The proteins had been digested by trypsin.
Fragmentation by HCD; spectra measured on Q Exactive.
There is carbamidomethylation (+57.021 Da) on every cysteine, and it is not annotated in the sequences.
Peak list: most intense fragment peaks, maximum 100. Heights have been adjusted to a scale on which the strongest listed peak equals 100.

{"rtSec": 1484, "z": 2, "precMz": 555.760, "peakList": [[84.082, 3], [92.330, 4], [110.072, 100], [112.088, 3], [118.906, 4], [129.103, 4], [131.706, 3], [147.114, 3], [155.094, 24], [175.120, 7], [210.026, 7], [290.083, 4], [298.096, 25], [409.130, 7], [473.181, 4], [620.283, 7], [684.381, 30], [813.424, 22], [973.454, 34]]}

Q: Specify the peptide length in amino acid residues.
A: The peptide is 9 residues long.

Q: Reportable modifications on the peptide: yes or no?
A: No, nothing to report.

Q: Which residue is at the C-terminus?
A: R = arginine.

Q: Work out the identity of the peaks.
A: imm(H) (110.072) | imm(R-NH3) (112.088) | y(1) (175.120) | int. CE (290.083) | b(2) (298.096) | b(3)-H2O (409.130) | y(6) (684.381) | y(7) (813.424) | y(8) (973.454)

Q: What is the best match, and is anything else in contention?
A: HCEPNQGLR - 98%

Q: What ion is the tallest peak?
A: Ion: imm(H). m/z: 110.072. Corresponds to the immonium ion of histidine.

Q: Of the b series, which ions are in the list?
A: b2.

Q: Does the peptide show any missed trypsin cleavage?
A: There are none.

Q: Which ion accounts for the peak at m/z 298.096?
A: The signal at m/z 298.096 corresponds to b(2), namely the first 2 residues (HC), charge 1+.